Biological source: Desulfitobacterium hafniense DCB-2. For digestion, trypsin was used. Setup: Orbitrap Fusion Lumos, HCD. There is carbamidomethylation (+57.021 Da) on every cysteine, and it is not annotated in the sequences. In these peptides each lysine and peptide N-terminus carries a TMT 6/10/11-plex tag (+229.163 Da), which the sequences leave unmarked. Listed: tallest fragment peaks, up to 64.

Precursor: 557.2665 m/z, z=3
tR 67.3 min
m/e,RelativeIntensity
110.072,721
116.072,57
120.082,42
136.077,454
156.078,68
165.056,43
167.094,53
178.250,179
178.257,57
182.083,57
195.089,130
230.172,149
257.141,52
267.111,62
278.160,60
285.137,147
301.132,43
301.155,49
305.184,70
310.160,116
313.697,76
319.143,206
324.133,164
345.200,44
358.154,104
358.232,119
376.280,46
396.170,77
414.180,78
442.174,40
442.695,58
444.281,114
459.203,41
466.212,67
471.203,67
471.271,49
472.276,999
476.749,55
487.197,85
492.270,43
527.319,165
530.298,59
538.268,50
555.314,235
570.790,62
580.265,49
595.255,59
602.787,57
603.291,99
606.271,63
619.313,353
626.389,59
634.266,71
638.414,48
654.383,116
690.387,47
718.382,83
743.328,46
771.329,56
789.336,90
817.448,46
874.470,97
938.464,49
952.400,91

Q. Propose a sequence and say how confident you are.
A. AGNM[Oxidation]VYGHEFHY
Assignment confidence: 0.99

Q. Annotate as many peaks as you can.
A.
472.276 → b3
110.072 → imm. H
136.077 → imm. Y
619.313 → b4
555.314 → b4-CH4SO
319.143 → y2
324.133 → GHE internal
230.172 → cleaved tag
285.137 → FH internal
195.089 → GH internal
358.232 → b2
654.383 → b5-CH4SO
444.281 → a3
358.154 → YGH internal
874.470 → b7-CH4SO
952.400 → y7
789.336 → y6
487.197 → YGHE internal
718.382 → b5
414.180 → HEF internal
396.170 → HEF-H2O internal
471.203 → GHEF internal
466.212 → y3
267.111 → HE internal
595.255 → y4
602.787 → b9^2
182.083 → y1
771.329 → y6-H2O
167.094 → GH-CO internal
257.141 → FH-CO internal
538.268 → b8^2
938.464 → b7
690.387 → a5
817.448 → b6-CH4SO
301.132 → y2-H2O
120.082 → imm. F

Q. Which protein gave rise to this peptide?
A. Cobyrinate a,c-diamide synthase (cbiA, Q24Q43), residues 418 to 429.